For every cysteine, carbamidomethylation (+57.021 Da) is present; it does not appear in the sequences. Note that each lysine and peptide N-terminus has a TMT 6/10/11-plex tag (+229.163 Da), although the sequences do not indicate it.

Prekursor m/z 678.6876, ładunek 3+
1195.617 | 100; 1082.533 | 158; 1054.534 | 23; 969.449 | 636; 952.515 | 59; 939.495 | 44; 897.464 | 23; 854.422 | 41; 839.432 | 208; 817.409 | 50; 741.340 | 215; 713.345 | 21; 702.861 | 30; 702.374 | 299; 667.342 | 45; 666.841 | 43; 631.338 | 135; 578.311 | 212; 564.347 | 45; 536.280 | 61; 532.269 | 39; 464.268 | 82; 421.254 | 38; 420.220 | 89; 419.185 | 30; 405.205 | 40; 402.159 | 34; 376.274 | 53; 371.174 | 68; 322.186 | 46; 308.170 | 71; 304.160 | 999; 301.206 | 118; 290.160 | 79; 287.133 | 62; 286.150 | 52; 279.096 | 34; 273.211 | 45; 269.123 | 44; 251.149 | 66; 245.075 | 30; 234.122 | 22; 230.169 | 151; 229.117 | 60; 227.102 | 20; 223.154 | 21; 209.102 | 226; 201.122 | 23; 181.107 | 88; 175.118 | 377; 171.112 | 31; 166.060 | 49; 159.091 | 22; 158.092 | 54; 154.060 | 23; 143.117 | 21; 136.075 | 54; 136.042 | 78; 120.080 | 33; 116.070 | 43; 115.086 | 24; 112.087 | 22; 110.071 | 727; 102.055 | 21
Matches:
* AYNM[+31.9898]LDIIHAVIDER (confidence 90%)
Modifications: dioxidation on M4; Formula: C86[13C]4H145N22[15N]O28S; Calculated monoisotopic mass: 2033.0455 Da; Error: -2.2 ppm; Bonds covered: 14 of 14; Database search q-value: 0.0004; Source protein: Propionyl-CoA carboxylase beta chain, mitochondrial (Pccb, Q99MN9); Species: Mus musculus; Observed mass: 2033.041 Da; Residues whose order the peaks leave open: none
Fragment assignments:
* 304.160 = y(2)
* 110.071 = H immonium
* 969.449 = b(6)
* 175.118 = y(1)
* 702.374 = y(6)
* 209.102 = HA internal
* 741.340 = b(4)
* 578.311 = b(3)
* 839.432 = y(7)
* 1082.533 = b(7)
* 230.169 = cleaved tag
* 631.338 = y(5)
* 301.206 = b(1)
* 1195.617 = b(8)
* 420.220 = y(7)^2
* 181.107 = HA-CO internal
* 464.268 = b(2)
* 308.170 = HAV internal
* 251.149 = IH internal
* 287.133 = y(2)-NH3
* 229.117 = LD internal
* 952.515 = y(8)
* 158.092 = y(1)-NH3
* 136.075 = Y immonium
* 286.150 = y(2)-H2O
* 322.186 = IHA internal
* 273.211 = a(1)
* 667.342 = b(9)^2+i
* 666.841 = b(9)^2
* 854.422 = b(5)
* 532.269 = y(4)
* 421.254 = IHAV internal
* 402.159 = y(3)-NH3
* 171.112 = AV internal
* 419.185 = y(3)
* 245.075 = DE internal
* 1054.534 = a(7)
* 201.122 = LD-CO internal
* 112.087 = R-NH3 immonium
* 102.055 = E immonium
* 713.345 = a(4)
* 223.154 = IH-CO internal
* 143.117 = AV-CO internal

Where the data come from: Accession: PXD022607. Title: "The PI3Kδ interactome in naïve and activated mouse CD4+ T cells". Species sampled: Mus musculus. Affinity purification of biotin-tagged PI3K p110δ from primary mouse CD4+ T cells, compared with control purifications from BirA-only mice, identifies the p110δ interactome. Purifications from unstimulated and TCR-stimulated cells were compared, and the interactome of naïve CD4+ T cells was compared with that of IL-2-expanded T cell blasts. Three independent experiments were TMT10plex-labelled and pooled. Sample conditions: material: CD4+ T cell blasts; extract: streptavidin affinity purification; mixed: p110δ-AviTag vs control pull-down, unstimulated vs TCR-stimulated. The peptides come from proteins digested with trypsin. The fragmentation method was HCD, and the measurements were made on Q Exactive Plus.